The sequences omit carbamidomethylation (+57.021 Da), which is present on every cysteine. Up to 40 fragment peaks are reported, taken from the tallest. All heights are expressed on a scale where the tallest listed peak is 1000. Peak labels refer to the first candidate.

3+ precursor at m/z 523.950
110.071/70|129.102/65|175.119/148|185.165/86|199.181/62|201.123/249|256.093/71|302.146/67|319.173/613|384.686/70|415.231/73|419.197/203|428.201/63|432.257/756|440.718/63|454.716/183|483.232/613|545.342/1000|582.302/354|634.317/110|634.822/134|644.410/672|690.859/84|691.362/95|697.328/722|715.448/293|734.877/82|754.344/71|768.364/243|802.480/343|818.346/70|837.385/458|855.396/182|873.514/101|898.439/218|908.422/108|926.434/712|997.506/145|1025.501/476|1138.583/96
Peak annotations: 175.119: y1 +R, 319.173: y3 +GS, 432.257: y4 +L, 545.342: y5 +I, 644.410: y6 +V, 715.448: y7 +A, 802.480: y8 +S, 873.514: y9 +A, 483.232: b5, 582.302: b6 +V, 697.328: b7 +D, 768.364: b8 +A, 384.686: b8 2+, 855.396: b9 +S, 428.201: b9 2+, 926.434: b10 +A, 1025.501: b11 +V, 1138.583: b12 +I, 302.146: y3-NH3, 415.231: y4-NH3, 837.385: b9-H2O, 419.197: b9-H2O 2+, 908.422: b10-H2O, 454.716: b10-H2O 2+, 898.439: a10, 997.506: a11
Potential peptides:
* RGGPDVDASAVILGSR (prob. 99%)
Chemical formula: C65H112N22O23; Calculated monoisotopic mass: 1568.8271 Da; Matched intensity: 87%; Backbone bonds with an ion: 10 of 15; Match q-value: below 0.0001; Neutral mass: 1568.828 Da; Residues the ladder does not order: R1-D5, G14-S15

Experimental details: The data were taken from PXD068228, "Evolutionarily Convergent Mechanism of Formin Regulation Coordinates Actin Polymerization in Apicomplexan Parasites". Sample species: Toxoplasma gondii ME49. Conditions of this sample: strain: ME49; extract: in-gel tryptic digest. Digestion of the proteins employed trypsin. Instrument of acquisition: Orbitrap Eclipse.